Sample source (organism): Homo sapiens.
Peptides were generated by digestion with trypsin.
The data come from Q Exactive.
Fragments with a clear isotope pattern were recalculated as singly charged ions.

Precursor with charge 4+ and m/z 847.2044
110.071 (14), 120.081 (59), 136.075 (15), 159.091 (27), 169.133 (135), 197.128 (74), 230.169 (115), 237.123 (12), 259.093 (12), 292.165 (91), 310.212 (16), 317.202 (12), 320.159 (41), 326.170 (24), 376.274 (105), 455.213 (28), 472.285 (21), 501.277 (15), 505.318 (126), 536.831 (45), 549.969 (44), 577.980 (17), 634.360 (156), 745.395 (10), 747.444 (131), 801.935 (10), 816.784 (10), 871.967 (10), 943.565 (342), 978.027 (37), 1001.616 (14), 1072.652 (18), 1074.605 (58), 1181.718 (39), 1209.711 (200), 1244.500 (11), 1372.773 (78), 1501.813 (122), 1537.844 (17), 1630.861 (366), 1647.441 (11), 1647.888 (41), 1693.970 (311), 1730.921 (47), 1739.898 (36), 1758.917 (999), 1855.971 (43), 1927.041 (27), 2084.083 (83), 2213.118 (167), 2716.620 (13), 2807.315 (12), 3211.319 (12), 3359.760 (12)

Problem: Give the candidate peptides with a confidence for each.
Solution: (+229.16)-EK(+229.16)VWAHYEEQPVEEVMPVLEEK(+229.16)
Conf.: 99%
Other candidates: none found

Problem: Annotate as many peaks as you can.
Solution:
H immonium: 110.07
Y immonium: 136.08
W immonium: 159.09
internal PV-CO: 169.13
internal PV: 197.13
whole tag: 230.17
internal EE: 259.09
internal PVL: 310.21
internal PVE: 326.17
y1: 376.27
internal PVEE: 455.21
y6^2+: 472.29
b8^3+: 501.28
y2: 505.32
b5^2+: 536.83
y3: 634.36
y4: 747.44
y6: 943.57
b12^2+: 978.03
b4: 1001.62
b5: 1072.65
y7: 1074.61
a6: 1181.72
b6: 1209.71
b7: 1372.77
b8: 1501.81
b9: 1630.86
a10: 1730.92
b10: 1758.92
b11: 1855.97
b13: 2084.08
b14: 2213.12

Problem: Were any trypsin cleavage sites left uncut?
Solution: 1, C-terminal to K2.

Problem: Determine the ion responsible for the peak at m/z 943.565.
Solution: The m/z 943.565 peak is y6, meaning the last 6 residues (PVLEEK), charge 1+.

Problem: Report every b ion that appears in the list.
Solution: b4, b5, b6, b7, b8, b9, b10, b11, b12, b13 and b14.